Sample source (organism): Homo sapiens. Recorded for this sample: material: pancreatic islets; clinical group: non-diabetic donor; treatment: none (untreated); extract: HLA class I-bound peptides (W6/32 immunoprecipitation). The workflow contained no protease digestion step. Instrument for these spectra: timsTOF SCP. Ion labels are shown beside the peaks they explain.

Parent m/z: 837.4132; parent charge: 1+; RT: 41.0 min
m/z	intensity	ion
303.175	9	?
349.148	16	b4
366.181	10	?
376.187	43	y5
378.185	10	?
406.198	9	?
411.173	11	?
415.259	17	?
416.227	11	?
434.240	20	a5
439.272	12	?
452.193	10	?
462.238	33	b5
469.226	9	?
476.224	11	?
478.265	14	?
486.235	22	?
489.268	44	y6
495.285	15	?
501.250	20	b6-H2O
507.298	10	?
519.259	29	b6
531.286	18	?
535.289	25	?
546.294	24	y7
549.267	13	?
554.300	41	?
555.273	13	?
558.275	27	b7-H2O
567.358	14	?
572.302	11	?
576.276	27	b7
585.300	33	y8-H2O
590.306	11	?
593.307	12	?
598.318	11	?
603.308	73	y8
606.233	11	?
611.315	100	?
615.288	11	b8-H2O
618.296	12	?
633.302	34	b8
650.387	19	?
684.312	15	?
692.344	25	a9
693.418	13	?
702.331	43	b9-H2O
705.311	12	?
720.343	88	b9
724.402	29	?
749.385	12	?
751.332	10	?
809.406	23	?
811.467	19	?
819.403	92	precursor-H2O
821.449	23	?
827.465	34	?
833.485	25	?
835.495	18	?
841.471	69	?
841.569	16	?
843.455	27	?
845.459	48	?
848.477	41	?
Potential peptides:
1) SFGGLGGGSV	99%
Modified residues: none; Molecular formula: C36H56N10O13; Mass error: +3.7 ppm; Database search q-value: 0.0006; Taxon: Homo sapiens; Measured neutral mass: 836.406 Da